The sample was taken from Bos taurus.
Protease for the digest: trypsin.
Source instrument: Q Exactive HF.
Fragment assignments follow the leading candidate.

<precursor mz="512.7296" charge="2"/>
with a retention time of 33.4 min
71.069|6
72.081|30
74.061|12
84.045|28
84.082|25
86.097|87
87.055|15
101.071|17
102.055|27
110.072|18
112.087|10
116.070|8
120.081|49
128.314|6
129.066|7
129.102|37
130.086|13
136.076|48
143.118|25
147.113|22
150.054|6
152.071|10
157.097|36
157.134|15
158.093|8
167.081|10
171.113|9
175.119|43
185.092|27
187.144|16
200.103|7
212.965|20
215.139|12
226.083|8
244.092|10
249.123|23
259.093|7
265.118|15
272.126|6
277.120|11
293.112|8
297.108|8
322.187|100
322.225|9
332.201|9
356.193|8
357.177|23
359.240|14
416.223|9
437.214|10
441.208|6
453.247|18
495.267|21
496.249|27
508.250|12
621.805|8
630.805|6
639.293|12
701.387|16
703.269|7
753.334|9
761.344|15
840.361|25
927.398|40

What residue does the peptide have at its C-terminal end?
Residue: arginine (R).

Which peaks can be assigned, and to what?
y1 175.119
y2 322.187
y3 437.214
y4 508.250
y5 639.293
y6 753.334
y7 840.361
y8 927.398
b2 185.092
b3 272.126
b7 703.269
y1-NH3 158.093
b2-H2O 167.081
a2 157.097
imm. N 87.055
imm. R-NH3 112.087
imm. F 120.081

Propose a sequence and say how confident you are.
PSSNMADFR
Probability: 0.99

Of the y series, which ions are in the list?
y1, y2, y3, y4, y5, y6, y7 and y8.

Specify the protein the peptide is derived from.
NAD-dependent protein deacylase sirtuin-5, mitochondrial (SIRT5, Q3ZBQ0), residues 36 to 44.